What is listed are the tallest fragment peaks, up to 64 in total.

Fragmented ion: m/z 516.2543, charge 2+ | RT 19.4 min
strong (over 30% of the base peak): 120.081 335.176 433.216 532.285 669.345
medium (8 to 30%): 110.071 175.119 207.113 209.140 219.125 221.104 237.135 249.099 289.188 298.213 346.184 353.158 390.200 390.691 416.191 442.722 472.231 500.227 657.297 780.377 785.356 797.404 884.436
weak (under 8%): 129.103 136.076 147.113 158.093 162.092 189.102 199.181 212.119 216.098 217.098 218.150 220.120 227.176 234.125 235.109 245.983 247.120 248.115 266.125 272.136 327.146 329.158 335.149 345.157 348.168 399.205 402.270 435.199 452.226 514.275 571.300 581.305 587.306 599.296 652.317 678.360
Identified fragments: imm(H) = 110.071; imm(F) = 120.081; y1-NH3 = 158.093; y1 = 175.119; a2 = 207.113; int(HV-CO) = 209.140; int(SQ) = 216.098; b2-H2O = 217.098; b2 = 235.109; int(HV) = 237.135; int(QH) = 266.125; y2-NH3 = 272.136; y3-NH3 = 329.158; int(SQH-H2O) = 335.149; y6++ = 335.176; b3-H2O = 345.157; y3 = 346.184; int(SQH) = 353.158; y7-H2O++ = 390.200; y7-NH3++ = 390.691; y7++ = 399.205; y4-NH3 = 416.191; y4 = 433.216; y8++ = 442.722; int(SQHV) = 452.226; a4 = 472.231; b4 = 500.227; y5-H2O = 514.275; y5 = 532.285; a5 = 571.300; b5 = 599.296; y6-NH3 = 652.317; y6 = 669.345; y7-NH3 = 780.377; y7 = 797.404; y8 = 884.436
Top candidate: FSQHVSGNR, probability 0.99
Modifications: none; Theoretical neutral mass: 1030.4944 Da; Intensity explained: 79%; Bond coverage: 7 of 8; Protein: MAP kinase-activating death domain protein (MADD, Q8WXG6); Position in protein: 796-804; Neutral mass: 1030.494 Da; Stretches of unproven order: G7-N8

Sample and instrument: The sample originates from Homo sapiens. Sample conditions: clinical group: histologically normal; time: adult; material: frontal cortex; extract: basic reversed-phase peptide fractionation; method: basic reversed-phase fractionation, LTQ Orbitrap Elite; fraction: 01. enzyme=trypsin. Fragmentation: HCD.